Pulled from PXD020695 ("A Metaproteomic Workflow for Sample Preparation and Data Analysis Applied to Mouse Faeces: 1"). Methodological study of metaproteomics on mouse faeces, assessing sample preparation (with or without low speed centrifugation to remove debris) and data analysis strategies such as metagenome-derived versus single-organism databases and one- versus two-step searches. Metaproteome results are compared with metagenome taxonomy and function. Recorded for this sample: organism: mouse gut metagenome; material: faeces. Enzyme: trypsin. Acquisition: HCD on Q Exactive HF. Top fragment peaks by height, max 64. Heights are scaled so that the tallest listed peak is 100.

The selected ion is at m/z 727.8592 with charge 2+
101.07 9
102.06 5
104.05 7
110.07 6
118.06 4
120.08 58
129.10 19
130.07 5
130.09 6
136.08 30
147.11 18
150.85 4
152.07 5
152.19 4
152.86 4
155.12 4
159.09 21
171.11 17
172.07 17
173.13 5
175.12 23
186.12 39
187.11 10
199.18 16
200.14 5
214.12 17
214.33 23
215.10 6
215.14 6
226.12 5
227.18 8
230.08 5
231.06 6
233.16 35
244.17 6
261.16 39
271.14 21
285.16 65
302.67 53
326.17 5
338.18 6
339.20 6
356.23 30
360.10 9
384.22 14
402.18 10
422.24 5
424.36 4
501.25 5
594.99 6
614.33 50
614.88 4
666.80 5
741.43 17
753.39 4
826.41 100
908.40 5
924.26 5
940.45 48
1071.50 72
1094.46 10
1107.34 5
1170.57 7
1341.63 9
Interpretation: IGNVMNPDLYYR, probability 0.99
Mods: none | Formula: C65H99N17O19S | Observed mass: 1453.704 Da | Order not shown by the fragments: P7-D8
Matched peaks: 826.41: y6 | 1071.50: y8 | 285.16: b3 | 614.33: y4 | 940.45: y7 | 186.12: int(NV-CO) | 136.08: Y immonium | 356.23: a4 | 175.12: y1 | 271.14: int(GNV) | 214.12: int(NV) | 172.07: int(GN) | 171.11: b2 | 384.22: b4 | 402.18: int(GNVM) | 1341.63: y11 | 104.05: M immonium | 1170.57: y9 | 338.18: y2 | 501.25: y3 | 326.17: int(PDL)